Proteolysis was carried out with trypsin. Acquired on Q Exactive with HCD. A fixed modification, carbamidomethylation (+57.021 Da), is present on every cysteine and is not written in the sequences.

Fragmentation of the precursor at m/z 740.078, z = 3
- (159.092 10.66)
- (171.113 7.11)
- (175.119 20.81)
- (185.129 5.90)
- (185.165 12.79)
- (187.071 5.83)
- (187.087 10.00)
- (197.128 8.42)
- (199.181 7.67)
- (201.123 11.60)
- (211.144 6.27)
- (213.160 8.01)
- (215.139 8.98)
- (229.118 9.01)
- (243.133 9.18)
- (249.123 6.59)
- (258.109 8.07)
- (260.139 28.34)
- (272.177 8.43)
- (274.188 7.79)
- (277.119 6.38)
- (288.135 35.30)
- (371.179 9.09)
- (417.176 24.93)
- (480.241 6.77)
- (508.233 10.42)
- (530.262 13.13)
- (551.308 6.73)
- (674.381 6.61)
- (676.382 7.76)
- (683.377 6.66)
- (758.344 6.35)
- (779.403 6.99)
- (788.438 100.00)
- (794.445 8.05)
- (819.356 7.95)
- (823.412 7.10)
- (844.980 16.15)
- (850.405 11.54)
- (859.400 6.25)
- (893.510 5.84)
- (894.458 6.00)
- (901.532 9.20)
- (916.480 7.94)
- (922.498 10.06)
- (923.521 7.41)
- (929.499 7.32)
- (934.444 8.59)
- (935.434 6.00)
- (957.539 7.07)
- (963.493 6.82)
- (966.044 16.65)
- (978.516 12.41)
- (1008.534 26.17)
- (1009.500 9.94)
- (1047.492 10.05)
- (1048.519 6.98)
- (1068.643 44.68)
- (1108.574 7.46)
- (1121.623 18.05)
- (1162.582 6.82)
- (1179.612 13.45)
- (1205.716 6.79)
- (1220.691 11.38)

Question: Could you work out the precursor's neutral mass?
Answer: Neutral mass = 3 × (m/z − 1.00728) = 2217.212 Da.

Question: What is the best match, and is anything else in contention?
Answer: TWELIPLCHPIALTGLEVR
Chance of being right: 0.99
Alternatives: -

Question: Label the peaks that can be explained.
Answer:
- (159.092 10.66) Imm-W
- (171.113 7.11) int GL
- (175.119 20.81) y1
- (185.129 5.90) int IA
- (185.165 12.79) ?
- (187.071 5.83) ?
- (187.087 10.00) ?
- (197.128 8.42) int LT-H2O
- (199.181 7.67) ?
- (201.123 11.60) int EV-CO
- (211.144 6.27) int IP
- (213.160 8.01) ?
- (215.139 8.98) int LT
- (229.118 9.01) int EV
- (243.133 9.18) int EL
- (249.123 6.59) ?
- (258.109 8.07) ?
- (260.139 28.34) a2
- (272.177 8.43) ?
- (274.188 7.79) y2
- (277.119 6.38) ?
- (288.135 35.30) b2
- (371.179 9.09) ?
- (417.176 24.93) b3
- (480.241 6.77) ?
- (508.233 10.42) int PLCH
- (530.262 13.13) b4
- (551.308 6.73) ?
- (674.381 6.61) y6
- (676.382 7.76) ?
- (683.377 6.66) ?
- (758.344 6.35) ?
- (779.403 6.99) ?
- (788.438 100.00) y14(2+)
- (794.445 8.05) ?
- (819.356 7.95) ?
- (823.412 7.10) ?
- (844.980 16.15) y15(2+)
- (850.405 11.54) ?
- (859.400 6.25) ?
- (893.510 5.84) ?
- (894.458 6.00) ?
- (901.532 9.20) ?
- (916.480 7.94) ?
- (922.498 10.06) ?
- (923.521 7.41) ?
- (929.499 7.32) ?
- (934.444 8.59) ?
- (935.434 6.00) ?
- (957.539 7.07) y17-NH3(2+)
- (963.493 6.82) ?
- (966.044 16.65) y17(2+)
- (978.516 12.41) ?
- (1008.534 26.17) ?
- (1009.500 9.94) ?
- (1047.492 10.05) ?
- (1048.519 6.98) ?
- (1068.643 44.68) y10
- (1108.574 7.46) ?
- (1121.623 18.05) ?
- (1162.582 6.82) ?
- (1179.612 13.45) ?
- (1205.716 6.79) ?
- (1220.691 11.38) ?